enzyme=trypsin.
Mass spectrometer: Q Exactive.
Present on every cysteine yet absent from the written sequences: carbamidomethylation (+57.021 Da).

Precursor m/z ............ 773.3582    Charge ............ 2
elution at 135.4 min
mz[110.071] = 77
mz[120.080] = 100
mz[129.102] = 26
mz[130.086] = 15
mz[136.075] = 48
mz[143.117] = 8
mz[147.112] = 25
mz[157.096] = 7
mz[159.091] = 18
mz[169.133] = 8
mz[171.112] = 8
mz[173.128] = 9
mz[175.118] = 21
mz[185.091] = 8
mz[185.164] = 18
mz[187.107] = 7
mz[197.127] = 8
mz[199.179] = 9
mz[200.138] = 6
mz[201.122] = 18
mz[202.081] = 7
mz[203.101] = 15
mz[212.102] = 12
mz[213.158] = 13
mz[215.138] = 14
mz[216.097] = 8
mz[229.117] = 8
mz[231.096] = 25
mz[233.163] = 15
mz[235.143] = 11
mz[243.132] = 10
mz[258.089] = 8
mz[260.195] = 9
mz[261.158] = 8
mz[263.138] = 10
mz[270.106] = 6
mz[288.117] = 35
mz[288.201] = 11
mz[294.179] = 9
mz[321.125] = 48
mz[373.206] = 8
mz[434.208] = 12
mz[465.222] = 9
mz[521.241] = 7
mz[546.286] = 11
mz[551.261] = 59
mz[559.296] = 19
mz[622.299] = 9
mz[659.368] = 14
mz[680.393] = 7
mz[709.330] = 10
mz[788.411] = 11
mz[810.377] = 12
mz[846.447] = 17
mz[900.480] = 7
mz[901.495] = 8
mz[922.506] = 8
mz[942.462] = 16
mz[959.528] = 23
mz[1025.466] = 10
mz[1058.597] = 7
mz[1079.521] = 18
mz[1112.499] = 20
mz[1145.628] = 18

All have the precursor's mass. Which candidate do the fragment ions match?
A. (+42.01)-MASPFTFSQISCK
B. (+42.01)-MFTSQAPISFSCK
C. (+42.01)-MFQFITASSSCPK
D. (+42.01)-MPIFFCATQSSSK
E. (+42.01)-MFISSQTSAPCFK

Candidate E. Count of matched b and y ions: 1 for A, 2 for B, 4 for C, 1 for D and 11 for E.

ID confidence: 99%
Fragment annotation: 147.112 y1; 294.179 y2; 551.261 y4; 622.299 y5; 709.330 y6; 810.377 y7; 1025.466 y9; 1112.499 y10; 321.125 b2; 434.208 b3; 521.241 b4; 129.102 y1-H2O; 130.086 y1-NH3; 120.080 Imm-F
Likely interfering peptide: TEGLSVLNQAMAAIK [z=2] - 231.096 b2; 260.195 y2; 288.117 b3; 846.447 y8; 959.528 y9; 1058.597 y10; 1145.628 y11